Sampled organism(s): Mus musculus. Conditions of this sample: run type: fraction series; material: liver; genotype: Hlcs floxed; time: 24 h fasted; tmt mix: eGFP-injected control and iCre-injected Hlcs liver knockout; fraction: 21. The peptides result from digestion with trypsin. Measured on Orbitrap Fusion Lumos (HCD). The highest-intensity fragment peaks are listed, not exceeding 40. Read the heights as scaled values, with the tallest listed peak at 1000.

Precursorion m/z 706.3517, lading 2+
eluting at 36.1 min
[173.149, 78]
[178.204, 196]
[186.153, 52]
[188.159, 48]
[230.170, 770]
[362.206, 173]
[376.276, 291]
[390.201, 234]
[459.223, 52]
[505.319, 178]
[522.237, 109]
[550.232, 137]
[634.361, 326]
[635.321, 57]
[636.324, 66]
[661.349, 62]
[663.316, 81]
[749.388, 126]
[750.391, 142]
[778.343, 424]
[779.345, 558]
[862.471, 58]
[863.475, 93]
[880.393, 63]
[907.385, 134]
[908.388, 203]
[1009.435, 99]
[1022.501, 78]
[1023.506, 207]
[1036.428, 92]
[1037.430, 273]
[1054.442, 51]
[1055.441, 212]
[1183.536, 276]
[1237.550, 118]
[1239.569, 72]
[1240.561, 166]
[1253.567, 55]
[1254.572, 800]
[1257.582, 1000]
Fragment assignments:
  376.28 y1 +K(+229.16)
  505.32 y2 +E
  634.36 y3 +E
  749.39 y4 +D
  862.47 y5 +L
  1022.50 y6 +C(+57.02)
  390.20 b1 +(+229.16)-C(+57.02)
  550.23 b2 +C(+57.02)
  663.32 b3 +L
  778.34 b4 +D
  907.39 b5 +E
  1036.43 b6 +E
  362.21 a1
  522.24 a2
  635.32 a3
  230.17 intact tag
Ranking:
1. (+229.16)-C(+57.02)C(+57.02)LDEEK(+229.16)	99%
PTMs: a TMT 6/10/11-plex tag on the N-terminus, carbamidomethylation on C1, carbamidomethylation on C2 and a TMT 6/10/11-plex tag on K7
Calculated mass: 1410.6889 Da
Mass error: -0.0 ppm
Intensity explained: 40%
Bond coverage: 6 of 6
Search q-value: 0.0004
Source protein: Aldehyde oxidase 3 (Aox3, G3X982)
Taxon: Mus musculus
Observed mass: 1410.689 Da
Order taken from the database: none